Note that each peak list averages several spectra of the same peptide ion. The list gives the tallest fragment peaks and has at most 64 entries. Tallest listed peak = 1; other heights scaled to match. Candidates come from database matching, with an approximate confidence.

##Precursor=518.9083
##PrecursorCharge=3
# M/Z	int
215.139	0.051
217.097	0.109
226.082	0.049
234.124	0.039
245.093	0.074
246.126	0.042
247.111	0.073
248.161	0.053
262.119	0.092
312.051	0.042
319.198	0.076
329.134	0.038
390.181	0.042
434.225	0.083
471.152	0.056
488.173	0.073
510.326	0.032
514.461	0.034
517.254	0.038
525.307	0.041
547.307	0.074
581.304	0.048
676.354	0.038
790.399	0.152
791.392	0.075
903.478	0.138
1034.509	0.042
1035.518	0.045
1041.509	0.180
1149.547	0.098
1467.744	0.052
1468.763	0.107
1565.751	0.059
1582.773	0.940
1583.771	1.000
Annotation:
234.124: a2
245.093: b2-17
248.161: y2
262.119: b2
319.198: y3
390.181: b3
434.225: y4
488.173: b4-17
517.254: y9-17(2+)
547.307: y5
676.354: y6
790.399: y7
791.392: y7 M+1
903.478: y8
Best candidate: FNQDM[Oxidation]INELDATK [0.99]
PTMs: oxidation on M5
Formula: C65H103N17O25S
Monoisotopic mass: 1553.7032 Da
Share of listed intensity explained: 25%
Bonds covered: 9 of 12
Residues whose order the peaks leave open: F1-N2, D4-M5, T12-K13

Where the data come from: Source organism: Escherichia coli. Fragment ions were generated by HCD.